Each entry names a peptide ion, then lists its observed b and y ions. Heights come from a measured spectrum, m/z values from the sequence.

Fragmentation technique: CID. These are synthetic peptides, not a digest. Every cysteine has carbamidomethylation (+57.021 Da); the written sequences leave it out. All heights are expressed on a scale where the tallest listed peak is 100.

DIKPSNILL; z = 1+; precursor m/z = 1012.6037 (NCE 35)
BEGIN PEAKS
454.266		2.0 [b4]
541.298		4.0 [b5]
655.341		6.0 [b6]
656.398		92.0 [y6]
768.425		46.0 [b7]
784.493		41.0 [y7]
881.509		46.0 [b8]
897.577		100.0 [y8]
END PEAKS

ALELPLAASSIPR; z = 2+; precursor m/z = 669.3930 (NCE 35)
BEGIN PEAKS
272.172		21.0 [y2]
314.171		19.0 [b3]
315.682		3.0 [y6(2+)]
385.256		10.0 [y3]
427.255		22.0 [b4]
456.269		13.0 [y9(2+)]
472.288		13.0 [y4]
512.811		12.0 [y10(2+)]
524.308		3.0 [b5]
559.320		24.0 [y5]
577.332		10.0 [y11(2+)]
630.357		20.0 [y6]
633.874		3.0 [y12(2+)]
637.392		11.0 [b6]
701.394		14.0 [y7]
708.429		12.0 [b7]
779.466		14.0 [b8]
814.478		5.0 [y8]
866.498		7.0 [b9]
911.531		100.0 [y9]
953.530		7.0 [b10]
1024.615		7.0 [y10]
1066.614		9.0 [b11]
1153.658		4.0 [y11]
END PEAKS

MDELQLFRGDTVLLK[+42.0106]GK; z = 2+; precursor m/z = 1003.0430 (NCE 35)
BEGIN PEAKS
374.240		11.0 [y3]
376.117		4.0 [b3]
458.279		4.0 [y8(2+)]
486.790		4.0 [y9(2+)]
487.324		13.0 [y4]
489.201		4.0 [b4]
517.260		2.0 [b8(2+)]
545.771		3.0 [b9(2+)]
600.408		16.0 [y5]
603.285		2.0 [b10(2+)]
638.375		2.0 [y11(2+)]
653.808		4.0 [b11(2+)]
694.917		3.0 [y12(2+)]
699.476		7.0 [y6]
703.343		1.0 [b12(2+)]
730.344		5.0 [b6]
758.946		5.0 [y13(2+)]
759.885		5.0 [b13(2+)]
800.524		26.0 [y7]
815.488		15.0 [y14(2+)]
816.427		4.0 [b14(2+)]
877.412		3.0 [b7]
880.009		100.0 [y15(2+)]
901.479		5.0 [b15(2+)]
915.551		3.0 [y8]
929.990		32.0 [b16(2+)]
937.523		14.0 [y16(2+)]
972.572		20.0 [y9]
1033.514		11.0 [b8]
1090.535		4.0 [b9]
1128.674		4.0 [y10]
1205.562		36.0 [b10]
1275.742		13.0 [y11]
1306.610		7.0 [b11]
1388.826		12.0 [y12]
1405.678		24.0 [b12]
1516.885		4.0 [y13]
1518.762		35.0 [b13]
1631.846		40.0 [b14]
1801.952		18.0 [b15]
1858.973		7.0 [b16]
END PEAKS

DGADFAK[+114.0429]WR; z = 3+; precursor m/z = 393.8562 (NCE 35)
BEGIN PEAKS
173.056		22.0 [b2]
175.119		19.0 [y1]
181.103		2.0 [y2(2+)]
244.093		15.0 [b3]
302.172		71.0 [y3(2+)]
337.690		69.0 [y4(2+)]
359.120		33.0 [b4]
361.198		100.0 [y2]
410.185		9.0 [b7(2+)]
411.224		72.0 [y5(2+)]
468.738		73.0 [y6(2+)]
503.225		5.0 [b8(2+)]
504.257		84.0 [y7(2+)]
506.188		16.0 [b5]
532.767		36.0 [y8(2+)]
577.225		12.0 [b6]
603.336		24.0 [y3]
674.373		10.0 [y4]
819.363		1.0 [b7]
END PEAKS

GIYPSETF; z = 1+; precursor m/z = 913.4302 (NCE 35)
BEGIN PEAKS
518.261		1.0 [b5]
580.261		100.0 [y5]
647.304		20.0 [b6]
743.325		41.0 [y6]
748.351		29.0 [b7]
END PEAKS

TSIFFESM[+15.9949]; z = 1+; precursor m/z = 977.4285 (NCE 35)
BEGIN PEAKS
382.128		14.5 [y3]
449.239		10.8 [b4]
529.196		80.7 [y4]
596.308		19.3 [b5]
676.265		100.0 [y5]
725.350		56.6 [b6]
789.349		48.2 [y6]
812.383		33.7 [b7]
876.381		2.4 [y7]
END PEAKS

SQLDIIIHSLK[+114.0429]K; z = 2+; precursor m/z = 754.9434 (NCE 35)
BEGIN PEAKS
216.098		5.0 [b2]
329.182		8.0 [b3]
389.251		15.0 [y2]
444.209		22.0 [b4]
460.764		1.0 [b8(2+)]
476.801		11.0 [y7(2+)]
502.335		13.0 [y3]
504.280		3.0 [b9(2+)]
533.343		6.0 [y8(2+)]
557.293		23.0 [b5]
560.822		3.0 [b10(2+)]
589.367		50.0 [y4]
590.856		12.0 [y9(2+)]
647.398		31.0 [y10(2+)]
670.377		20.0 [b6]
681.891		14.0 [b11(2+)]
711.427		13.0 [y11(2+)]
726.426		100.0 [y5]
783.461		18.0 [b7]
839.510		68.0 [y6]
920.520		24.0 [b8]
952.594		69.0 [y7]
1007.552		10.0 [b9]
1065.678		24.0 [y8]
1120.636		11.0 [b10]
1180.705		25.0 [y9]
1293.789		16.0 [y10]
1362.774		15.0 [b11]
END PEAKS

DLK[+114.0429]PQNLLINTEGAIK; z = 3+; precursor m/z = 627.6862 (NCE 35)
BEGIN PEAKS
229.118		6.0 [b2]
260.197		3.0 [y2]
331.234		2.0 [y3]
366.698		2.0 [y7(2+)]
388.255		7.0 [y4]
405.709		3.0 [b6(2+)]
423.240		16.0 [y8(2+)]
462.251		24.0 [b7(2+)]
471.256		100.0 [b3]
479.782		8.0 [y9(2+)]
517.298		12.0 [y5]
518.793		57.0 [b8(2+)]
536.324		3.0 [y10(2+)]
568.309		4.0 [b4]
575.335		32.0 [b9(2+)]
593.346		5.0 [y11(2+)]
618.346		15.0 [y6]
682.880		8.0 [b11(2+)]
696.367		20.0 [b5]
705.901		93.0 [y13(2+)]
732.389		61.0 [y7]
747.402		5.0 [b12(2+)]
775.912		3.0 [b13(2+)]
810.410		6.0 [b6]
811.431		12.0 [b14(2+)]
826.970		33.0 [y14(2+)]
845.473		76.0 [y8]
867.973		6.0 [b15(2+)]
923.495		10.0 [b7]
958.557		23.0 [y9]
1036.579		13.0 [b8]
1149.663		2.0 [b9]
END PEAKS

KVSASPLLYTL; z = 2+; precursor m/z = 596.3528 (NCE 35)
BEGIN PEAKS
228.171		2.0 [b2]
233.150		39.0 [y2]
237.140		2.0 [b5(2+)]
315.203		1.0 [b3]
386.240		13.0 [b4]
396.213		30.0 [y3]
473.272		28.0 [b5]
480.282		6.0 [b9(2+)]
509.297		12.0 [y4]
530.805		100.0 [b10(2+)]
570.325		5.0 [b6]
622.381		2.0 [y5]
683.409		19.0 [b7]
719.434		22.0 [y6]
796.493		57.0 [b8]
806.466		7.0 [y7]
877.503		2.0 [y8]
959.556		79.0 [b9]
964.535		3.0 [y9]
1060.604		10.0 [b10]
1063.603		2.0 [y10]
END PEAKS

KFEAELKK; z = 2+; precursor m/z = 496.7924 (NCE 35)
BEGIN PEAKS
147.113		11.9 [y1]
259.171		9.5 [y4(2+)]
275.208		9.5 [y2]
276.171		7.1 [b2]
359.211		2.4 [y6(2+)]
388.292		21.4 [y3]
405.213		11.9 [b3]
423.740		16.7 [b7(2+)]
432.745		19.0 [y7(2+)]
476.250		9.5 [b4]
517.334		2.4 [y4]
588.372		16.7 [y5]
605.293		19.0 [b5]
717.414		33.3 [y6]
718.377		42.8 [b6]
846.472		78.6 [b7]
864.483		100.0 [y7]
END PEAKS

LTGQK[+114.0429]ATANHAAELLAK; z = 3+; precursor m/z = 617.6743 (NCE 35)
BEGIN PEAKS
215.139		7.1 [b2]
218.150		2.0 [y2]
272.160		2.0 [b3]
287.184		2.0 [y5(2+)]
331.234		2.0 [y3]
357.201		2.0 [b6(2+)]
358.221		3.0 [y7(2+)]
400.219		3.0 [b4]
426.751		11.1 [y8(2+)]
443.243		2.0 [b8(2+)]
444.318		7.1 [y4]
483.772		8.1 [y9(2+)]
500.265		2.0 [b9(2+)]
519.291		9.1 [y10(2+)]
568.794		12.1 [b10(2+)]
569.814		18.2 [y11(2+)]
604.313		5.0 [b11(2+)]
605.333		36.4 [y12(2+)]
639.831		2.0 [b12(2+)]
642.357		4.0 [b5]
644.398		19.2 [y6]
704.352		9.1 [b13(2+)]
713.394		4.0 [b6]
715.435		19.2 [y7]
726.402		23.2 [y13(2+)]
760.894		8.1 [b14(2+)]
790.431		31.3 [y14(2+)]
814.442		2.0 [b7]
817.436		9.1 [b15(2+)]
818.942		100.0 [y15(2+)]
852.494		13.1 [y8]
869.466		24.2 [y16(2+)]
885.479		2.0 [b8]
966.537		4.0 [y9]
999.522		3.0 [b9]
1037.574		1.0 [y10]
1138.621		2.0 [y11]
END PEAKS